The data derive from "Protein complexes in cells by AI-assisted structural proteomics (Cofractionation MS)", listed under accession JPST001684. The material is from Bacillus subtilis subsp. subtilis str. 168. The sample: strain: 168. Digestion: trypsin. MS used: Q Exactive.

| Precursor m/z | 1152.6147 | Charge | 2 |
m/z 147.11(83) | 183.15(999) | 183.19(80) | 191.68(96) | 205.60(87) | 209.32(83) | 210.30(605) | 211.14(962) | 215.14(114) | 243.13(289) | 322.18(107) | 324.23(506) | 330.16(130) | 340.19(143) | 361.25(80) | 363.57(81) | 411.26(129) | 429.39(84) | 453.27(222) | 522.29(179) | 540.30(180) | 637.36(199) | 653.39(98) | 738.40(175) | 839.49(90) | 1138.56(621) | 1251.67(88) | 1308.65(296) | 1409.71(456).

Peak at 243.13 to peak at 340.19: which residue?
A gap of 97.06 fits proline (P), residue mass 97.05.

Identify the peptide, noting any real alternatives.
EIPIISELTGLGDEVTFTEIK [0.90] / EIPISIELTGLGDEVTFTEIK [0.10]
The order of two neighbouring residues is in doubt.

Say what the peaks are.
| m/z | ion |
|---|---|
| 1138.56 | y10+ |
| 324.23 | int. IPI |
| 1409.71 | y13+ |
| 1308.65 | y12+ |
| 243.13 | b2+ |
| 453.27 | b4+ |
| 637.36 | y5+ |
| 540.30 | int. PIISE |
| 738.40 | y6+ |
| 340.19 | b3+ |
| 411.26 | int. PIIS |
| 215.14 | a2+ |
| 322.18 | b3-H2O+ |
| 653.39 | b6+ |
| 147.11 | y1+ |

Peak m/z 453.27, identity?
m/z 453.27 represents b4+, namely the first 4 residues (EIPI), charge 1+.